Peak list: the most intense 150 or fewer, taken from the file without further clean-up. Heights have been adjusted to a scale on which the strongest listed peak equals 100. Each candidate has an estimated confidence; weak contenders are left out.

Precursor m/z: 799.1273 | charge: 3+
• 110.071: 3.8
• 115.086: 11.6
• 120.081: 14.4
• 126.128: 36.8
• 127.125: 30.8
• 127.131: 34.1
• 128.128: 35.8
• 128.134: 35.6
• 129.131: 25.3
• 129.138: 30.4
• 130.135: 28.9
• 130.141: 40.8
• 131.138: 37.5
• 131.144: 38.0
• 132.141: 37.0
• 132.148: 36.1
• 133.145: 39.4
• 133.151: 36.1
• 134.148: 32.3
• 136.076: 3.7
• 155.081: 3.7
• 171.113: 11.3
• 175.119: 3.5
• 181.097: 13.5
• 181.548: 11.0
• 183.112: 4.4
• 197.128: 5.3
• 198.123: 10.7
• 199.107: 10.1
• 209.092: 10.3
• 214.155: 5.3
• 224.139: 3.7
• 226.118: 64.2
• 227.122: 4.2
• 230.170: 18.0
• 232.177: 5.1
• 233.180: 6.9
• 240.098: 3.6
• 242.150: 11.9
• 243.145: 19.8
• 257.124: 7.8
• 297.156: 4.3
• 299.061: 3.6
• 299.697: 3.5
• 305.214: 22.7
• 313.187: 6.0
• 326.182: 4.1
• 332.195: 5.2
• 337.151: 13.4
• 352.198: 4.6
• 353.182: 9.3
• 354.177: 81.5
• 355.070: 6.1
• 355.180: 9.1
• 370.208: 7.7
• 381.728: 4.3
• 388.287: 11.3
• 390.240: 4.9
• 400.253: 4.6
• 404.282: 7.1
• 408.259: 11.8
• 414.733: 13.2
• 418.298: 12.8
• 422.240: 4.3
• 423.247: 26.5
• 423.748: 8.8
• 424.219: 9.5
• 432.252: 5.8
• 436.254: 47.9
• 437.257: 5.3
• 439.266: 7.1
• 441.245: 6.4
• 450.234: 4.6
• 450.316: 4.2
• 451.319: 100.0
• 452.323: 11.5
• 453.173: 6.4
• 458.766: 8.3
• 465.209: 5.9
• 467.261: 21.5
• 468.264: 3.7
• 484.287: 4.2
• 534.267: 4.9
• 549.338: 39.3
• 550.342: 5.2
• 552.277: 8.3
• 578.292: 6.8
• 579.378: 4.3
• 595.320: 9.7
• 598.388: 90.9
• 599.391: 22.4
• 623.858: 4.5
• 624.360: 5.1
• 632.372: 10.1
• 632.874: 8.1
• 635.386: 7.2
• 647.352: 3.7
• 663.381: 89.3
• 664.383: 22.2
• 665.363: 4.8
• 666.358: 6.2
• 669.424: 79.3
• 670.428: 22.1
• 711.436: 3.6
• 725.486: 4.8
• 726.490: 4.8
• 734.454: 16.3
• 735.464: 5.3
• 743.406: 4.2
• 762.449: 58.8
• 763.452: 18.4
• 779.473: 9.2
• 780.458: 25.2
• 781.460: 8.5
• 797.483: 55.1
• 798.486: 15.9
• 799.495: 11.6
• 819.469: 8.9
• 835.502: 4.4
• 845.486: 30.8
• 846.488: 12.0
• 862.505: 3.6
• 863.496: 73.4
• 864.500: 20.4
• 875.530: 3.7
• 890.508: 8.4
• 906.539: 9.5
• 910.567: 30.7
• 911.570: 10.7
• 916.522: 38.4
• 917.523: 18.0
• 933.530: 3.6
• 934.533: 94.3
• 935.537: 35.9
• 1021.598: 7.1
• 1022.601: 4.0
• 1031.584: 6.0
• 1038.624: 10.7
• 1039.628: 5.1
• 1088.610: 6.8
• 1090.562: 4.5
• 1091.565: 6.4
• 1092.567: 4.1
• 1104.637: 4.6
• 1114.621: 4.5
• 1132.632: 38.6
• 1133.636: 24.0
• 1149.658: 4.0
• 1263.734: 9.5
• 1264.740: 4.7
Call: (+304.21)-MLNVTAPTPQQLQAFK(+304.21)
How sure: secure, 99%
Mods: a TMTpro tag on the N-terminus and a TMTpro tag on K16
Calculated monoisotopic mass: 2394.3590 Da
Cleavages seen: 14 of 15
Protein: Serine/threonine-protein kinase B-raf (Braf, P28028)
Position in protein: 469-484
Organism: Mus musculus
Residues whose order the peaks leave open: P9-Q10
Explained peaks:
* 451.32 = y1
* 934.53 = b6
* 598.39 = y2
* 663.38 = b3
* 354.18 = int(PQQ)
* 669.42 = y3
* 863.50 = b5
* 226.12 = int(PQ)
* 762.45 = b4
* 797.48 = y4
* 436.25 = b1
* 130.14 = reporter
* 133.15 = reporter
* 549.34 = b2
* 1132.63 = b8
* 916.52 = b6-H2O
* 131.14 = reporter
* 131.14 = reporter
* 132.14 = reporter
* 126.13 = reporter
* 133.15 = reporter
* 132.15 = reporter
* 935.54 = b6 M+1
* 128.13 = reporter
* 128.13 = reporter
* 127.13 = reporter
* 134.15 = reporter
* 127.13 = reporter
* 845.49 = b5-H2O
* 910.57 = y5
* 129.14 = reporter
* 130.14 = reporter
* 129.13 = reporter
* 780.46 = y4-NH3
* 1133.64 = b8 M+1
* 305.21 = tag ion
* 599.39 = y2 M+1
* 664.38 = b3 M+1
* 670.43 = y3 M+1
* 467.26 = int(PQQL)
* 864.50 = b5 M+1
* 763.45 = b4 M+1
* 917.52 = b6-H2O M+1
* 734.45 = a4
* 798.49 = y4 M+1
* 120.08 = F immonium
* 181.10 = int(PT-H2O)
* 846.49 = b5-H2O M+1
* 242.15 = int(QL)
* 408.26 = a1
* 799.50 = y4 M+2
* 452.32 = y1 M+1
* 171.11 = int(PT-CO)
* 198.12 = int(PQ-CO)
* 911.57 = y5 M+1
* 1038.62 = y6
* 632.37 = y8++
* 199.11 = int(PT)
* 595.32 = int(PQQLQ)
* 1263.73 = y8
* 424.22 = int(PTPQ)
* 906.54 = a6
* 779.47 = y4-H2O
* 355.18 = int(PQQ) M+1
* 781.46 = y4-NH3 M+1
* 552.28 = int(PTPQQ)
* 632.87 = y8++ M+1
* 257.12 = int(QQ)
* 370.21 = int(QQL)
* 635.39 = a3
* 1021.60 = y6-NH3
* 441.25 = int(QLQA)
* 666.36 = int(PQQLQA)
* 1031.58 = b7
* 313.19 = int(LQA)
* 437.26 = b1 M+1
* 735.46 = a4 M+1
* 214.16 = int(QL-CO)
* 550.34 = b2 M+1
* 624.36 = y8-NH3++ M+1
* 1039.63 = y6 M+1
* 665.36 = int(PTPQQL)
* 1264.74 = y8 M+1
* 1104.64 = a8
* 1114.62 = b8-H2O
* 623.86 = y8-NH3++
* 835.50 = a5
* 227.12 = int(PQ) M+1
* 1022.60 = y6-NH3 M+1
* 1149.66 = y7-NH3
* 468.26 = int(PQQL) M+1
* 299.70 = y2++

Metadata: Sample source (organism): Mus musculus. The study compares seven quantitative proteomics strategies (label-free DDA, BoxCar, DIA, and several TMTpro methods including MS2, SPS-MS3, real-time search and complementary ion quantification) on cerebellum from wild type and Fmr1 knockout mice, a model of Fragile X Syndrome. Four biological replicates per genotype, each pooled from three mice, were prepared. In TMT runs all samples of both genotypes are multiplexed in one run. Conditions of this sample: material: cerebellum; tmt mix: wild type and Fmr1 knockout. The enzyme used for digestion was trypsin. The instrument was Orbitrap Eclipse, and the fragmentation method was HCD.